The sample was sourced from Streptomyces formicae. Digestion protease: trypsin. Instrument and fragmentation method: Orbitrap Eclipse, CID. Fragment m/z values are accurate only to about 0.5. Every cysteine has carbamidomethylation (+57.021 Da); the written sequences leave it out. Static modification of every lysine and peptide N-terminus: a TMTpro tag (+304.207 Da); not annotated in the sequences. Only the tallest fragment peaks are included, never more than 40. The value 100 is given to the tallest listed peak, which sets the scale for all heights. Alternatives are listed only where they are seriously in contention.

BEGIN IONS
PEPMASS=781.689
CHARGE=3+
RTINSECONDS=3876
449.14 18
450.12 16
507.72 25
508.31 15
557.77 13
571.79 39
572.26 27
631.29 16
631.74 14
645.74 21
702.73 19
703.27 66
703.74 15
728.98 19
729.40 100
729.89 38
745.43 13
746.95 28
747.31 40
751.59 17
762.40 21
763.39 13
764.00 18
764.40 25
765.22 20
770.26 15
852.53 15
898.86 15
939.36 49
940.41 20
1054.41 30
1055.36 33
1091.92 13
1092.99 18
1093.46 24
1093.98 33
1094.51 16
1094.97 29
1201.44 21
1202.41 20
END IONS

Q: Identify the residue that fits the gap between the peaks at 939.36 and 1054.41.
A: The separation is 115.05, consistent with aspartate (D) at residue mass 115.03.

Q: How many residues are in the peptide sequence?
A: It has 18 residues.

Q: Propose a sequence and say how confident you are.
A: LGTWHDQFDSSGCVGCGR (firm)

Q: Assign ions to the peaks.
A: y(4)+ = 449.14, y(9)+ = 939.36, y(10)+ = 1054.41, y(11)+ = 1201.44, b(4)+ = 762.40, b(6)++ = 507.72, b(7)++ = 571.79, b(9)++ = 703.27, b(13)++ = 898.86, y(7)-H2O+ = 747.31, b(4)+ 13C = 763.39, y(9)+ 13C = 940.41

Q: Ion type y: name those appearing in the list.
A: y4, y9, y10 and y11.

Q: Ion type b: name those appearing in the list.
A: b4, b6, b7, b9 and b13.

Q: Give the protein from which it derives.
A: Ferredoxin (KY5_7221, A0A291QKK6), residues 334 to 351.

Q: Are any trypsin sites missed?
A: No missed sites.